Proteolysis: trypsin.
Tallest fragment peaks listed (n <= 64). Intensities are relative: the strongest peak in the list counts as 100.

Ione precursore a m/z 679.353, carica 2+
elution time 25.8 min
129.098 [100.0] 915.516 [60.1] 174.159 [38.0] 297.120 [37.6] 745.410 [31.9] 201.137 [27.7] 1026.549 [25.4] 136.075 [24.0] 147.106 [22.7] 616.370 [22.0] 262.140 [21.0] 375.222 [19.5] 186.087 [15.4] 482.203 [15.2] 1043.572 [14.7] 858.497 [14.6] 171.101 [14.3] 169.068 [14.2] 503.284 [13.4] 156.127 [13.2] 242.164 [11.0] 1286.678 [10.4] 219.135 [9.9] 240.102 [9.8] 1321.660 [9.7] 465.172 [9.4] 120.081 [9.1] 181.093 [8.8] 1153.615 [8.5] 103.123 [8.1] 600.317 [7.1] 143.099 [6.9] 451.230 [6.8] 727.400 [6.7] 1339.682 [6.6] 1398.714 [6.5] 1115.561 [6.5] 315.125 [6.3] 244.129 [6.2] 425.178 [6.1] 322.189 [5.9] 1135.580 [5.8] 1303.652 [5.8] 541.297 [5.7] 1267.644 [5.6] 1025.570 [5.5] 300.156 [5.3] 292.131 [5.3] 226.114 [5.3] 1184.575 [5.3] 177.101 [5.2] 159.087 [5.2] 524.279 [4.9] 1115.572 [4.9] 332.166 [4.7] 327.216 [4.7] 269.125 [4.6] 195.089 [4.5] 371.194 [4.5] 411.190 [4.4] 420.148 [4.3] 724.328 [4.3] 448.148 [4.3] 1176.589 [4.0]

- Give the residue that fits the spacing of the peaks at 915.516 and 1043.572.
  The interval measures 128.056 and matches glutamine (Q), residue mass 128.059.

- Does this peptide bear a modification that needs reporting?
  No modification to report.

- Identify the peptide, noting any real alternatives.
  EGQQGLELQIDK (confidence 99%)

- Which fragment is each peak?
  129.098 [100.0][?] 915.516 [60.1][y8] 174.159 [38.0][?] 297.120 [37.6][b3-H2O] 745.410 [31.9][y6] 201.137 [27.7][?] 1026.549 [25.4][y9-NH3] 136.075 [24.0][?] 147.106 [22.7][?] 616.370 [22.0][y5] 262.140 [21.0][y2] 375.222 [19.5][y3] 186.087 [15.4][?] 482.203 [15.2][b5-H2O] 1043.572 [14.7][y9] 858.497 [14.6][y7] 171.101 [14.3][?] 169.068 [14.2][?] 503.284 [13.4][y4] 156.127 [13.2][?] 242.164 [11.0][?] 1286.678 [10.4][?] 219.135 [9.9][?] 240.102 [9.8][?] 1321.660 [9.7][?] 465.172 [9.4][?] 120.081 [9.1][?] 181.093 [8.8][?] 1153.615 [8.5][y10-H2O] 103.123 [8.1][?] 600.317 [7.1][?] 143.099 [6.9][?] 451.230 [6.8][?] 727.400 [6.7][y6-H2O] 1339.682 [6.6][?] 1398.714 [6.5][?] 1115.561 [6.5][?] 315.125 [6.3][b3] 244.129 [6.2][y2-H2O] 425.178 [6.1][b4-H2O] 322.189 [5.9][?] 1135.580 [5.8][?] 1303.652 [5.8][?] 541.297 [5.7][?] 1267.644 [5.6][?] 1025.570 [5.5][y9-H2O] 300.156 [5.3][int GLE] 292.131 [5.3][?] 226.114 [5.3][?] 1184.575 [5.3][?] 177.101 [5.2][?] 159.087 [5.2][?] 524.279 [4.9][?] 1115.572 [4.9][?] 332.166 [4.7][?] 327.216 [4.7][?] 269.125 [4.6][?] 195.089 [4.5][?] 371.194 [4.5][int ELQ] 411.190 [4.4][?] 420.148 [4.3][?] 724.328 [4.3][b7-H2O] 448.148 [4.3][?] 1176.589 [4.0][?]

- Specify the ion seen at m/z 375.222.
  The peak at m/z 375.222 comes from y3, that is, the last 3 residues (IDK), charge 1+.

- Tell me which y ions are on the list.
  y2, y3, y4, y5, y6, y7, y8 and y9.

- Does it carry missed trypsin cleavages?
  Count: 0.

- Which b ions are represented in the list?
  b3.